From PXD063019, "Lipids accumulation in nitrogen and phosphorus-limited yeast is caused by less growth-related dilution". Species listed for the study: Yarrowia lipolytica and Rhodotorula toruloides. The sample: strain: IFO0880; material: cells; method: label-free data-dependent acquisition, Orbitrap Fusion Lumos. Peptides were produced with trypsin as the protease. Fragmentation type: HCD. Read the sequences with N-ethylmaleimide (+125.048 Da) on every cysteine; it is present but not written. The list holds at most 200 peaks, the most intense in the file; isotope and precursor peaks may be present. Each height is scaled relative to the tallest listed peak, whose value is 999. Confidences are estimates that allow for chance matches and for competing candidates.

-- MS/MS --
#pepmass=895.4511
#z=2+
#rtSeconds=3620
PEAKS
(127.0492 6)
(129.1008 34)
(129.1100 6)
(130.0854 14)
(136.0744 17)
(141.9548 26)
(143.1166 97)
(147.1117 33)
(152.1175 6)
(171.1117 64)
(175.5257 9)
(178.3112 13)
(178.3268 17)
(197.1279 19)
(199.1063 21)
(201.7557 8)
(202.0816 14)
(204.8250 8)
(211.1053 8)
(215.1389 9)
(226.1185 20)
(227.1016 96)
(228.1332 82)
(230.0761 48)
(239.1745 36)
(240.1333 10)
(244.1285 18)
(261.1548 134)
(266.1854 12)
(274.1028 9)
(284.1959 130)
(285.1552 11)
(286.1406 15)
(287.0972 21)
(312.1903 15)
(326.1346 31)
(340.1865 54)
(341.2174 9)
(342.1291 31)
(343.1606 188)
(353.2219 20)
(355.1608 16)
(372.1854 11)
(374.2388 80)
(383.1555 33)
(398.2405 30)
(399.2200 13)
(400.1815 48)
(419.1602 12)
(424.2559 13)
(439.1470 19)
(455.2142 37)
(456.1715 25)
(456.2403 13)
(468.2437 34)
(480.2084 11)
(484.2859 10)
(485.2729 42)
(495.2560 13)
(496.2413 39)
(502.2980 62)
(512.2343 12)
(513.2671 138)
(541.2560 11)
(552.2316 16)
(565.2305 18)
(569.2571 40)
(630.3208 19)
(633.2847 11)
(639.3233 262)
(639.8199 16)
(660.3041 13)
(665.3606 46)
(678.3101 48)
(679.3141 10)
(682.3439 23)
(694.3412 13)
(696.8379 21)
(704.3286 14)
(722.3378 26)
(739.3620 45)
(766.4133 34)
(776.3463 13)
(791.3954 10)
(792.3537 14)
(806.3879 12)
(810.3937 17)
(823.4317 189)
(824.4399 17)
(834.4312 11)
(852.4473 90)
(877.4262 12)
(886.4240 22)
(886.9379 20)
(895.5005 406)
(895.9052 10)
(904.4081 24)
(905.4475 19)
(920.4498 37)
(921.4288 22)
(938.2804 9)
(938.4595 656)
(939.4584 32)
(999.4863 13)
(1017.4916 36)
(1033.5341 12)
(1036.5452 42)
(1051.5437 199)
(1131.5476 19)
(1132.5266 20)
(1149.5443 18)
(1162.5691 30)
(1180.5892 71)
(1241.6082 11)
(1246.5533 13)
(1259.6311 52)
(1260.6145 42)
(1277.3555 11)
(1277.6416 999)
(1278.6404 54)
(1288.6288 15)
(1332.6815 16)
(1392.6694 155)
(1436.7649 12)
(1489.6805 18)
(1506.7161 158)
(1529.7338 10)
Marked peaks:
147.1117 y1 +K
261.1548 y2 +N
374.2388 y3 +I
502.2980 y4 +Q
665.3606 y5 +Y
766.4133 y6 +T
823.4317 y7 +G
938.4595 y8 +N(+0.98)
1051.5437 y9 +I
1180.5892 y10 +E
1277.6416 y11 +P
639.3233 y11^2+
1392.6694 y12 +D
696.8379 y12^2+
1506.7161 y13 +N
810.3937 y14^2+ +I
171.1117 b2 +GL
284.1959 b3 +I
398.2405 b4 +N
513.2671 b5 +D
739.3620 b7 +PE
852.4473 b8 +I
1529.7338 b14
129.1008 y1-H2O
130.0854 y1-NH3
244.1285 y2-NH3
484.2859 y4-H2O
485.2729 y4-NH3
920.4498 y8-H2O
921.4288 y8-NH3
1033.5341 y9-H2O
1162.5691 y10-H2O
1259.6311 y11-H2O
1260.6145 y11-NH3
630.3208 y11-H2O^2+
1489.6805 y13-NH3
266.1854 b3-H2O
495.2560 b5-H2O
496.2413 b5-NH3
722.3378 b7-NH3
834.4312 b8-H2O
143.1166 a2
886.9379 prec-NH3^2+
199.1063 int. PE-CO
202.0816 int. ND-CO
227.1016 int. PE
228.1332 int. IN
230.0761 int. ND
274.1028 int. N(+0.98)GT
286.1406 int. IN(+0.98)G
340.1865 int. PEI
341.2174 int. LIN
342.1291 int. DPE
343.1606 int. IND
455.2142 int. DPEI
456.1715 int. NDPE
512.2343 int. PEIN(+0.98)G
136.0744 imm. Y
639.8199 y11^2+ isotope
824.4399 y7 isotope
939.4584 y8 isotope
1278.6404 y11 isotope
Candidates:
- GLINDPEIN(+0.98)GTYQINK: high, 99%
Formula: C78H124N20O28 | Calculated monoisotopic mass: 1788.8894 Da | Precursor neutral mass: 1788.888 Da | Order taken from the database: G1-L2